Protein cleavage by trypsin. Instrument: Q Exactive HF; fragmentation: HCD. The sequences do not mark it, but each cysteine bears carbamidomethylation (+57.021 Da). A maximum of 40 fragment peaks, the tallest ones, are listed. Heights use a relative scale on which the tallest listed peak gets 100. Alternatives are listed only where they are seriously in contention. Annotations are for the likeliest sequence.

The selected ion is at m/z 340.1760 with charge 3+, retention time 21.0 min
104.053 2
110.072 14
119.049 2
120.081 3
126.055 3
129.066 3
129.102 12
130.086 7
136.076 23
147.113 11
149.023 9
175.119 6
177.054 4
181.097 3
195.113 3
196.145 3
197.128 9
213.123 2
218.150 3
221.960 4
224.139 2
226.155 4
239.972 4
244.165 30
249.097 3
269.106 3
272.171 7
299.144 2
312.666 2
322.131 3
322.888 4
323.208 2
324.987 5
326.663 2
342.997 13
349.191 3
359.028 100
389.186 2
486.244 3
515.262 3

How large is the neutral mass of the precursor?
Evaluating 3 × (m/z − 1.00728) gives 1017.506 Da.

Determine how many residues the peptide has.
8 residues long.

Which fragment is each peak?
147.113: y1, 218.150: y2, 349.191: y3, 486.244: y4, 389.186: y6(2+), 129.102: y1-H2O, 130.086: y1-NH3, 299.144: y5-NH3(2+), 224.139: b2-H2O, 515.262: b4-H2O, 326.663: b5-H2O(2+), 104.053: imm M, 110.072: imm H, 136.076: imm Y

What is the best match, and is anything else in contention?
QLYQHMAK - 99%

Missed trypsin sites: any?
No site was missed.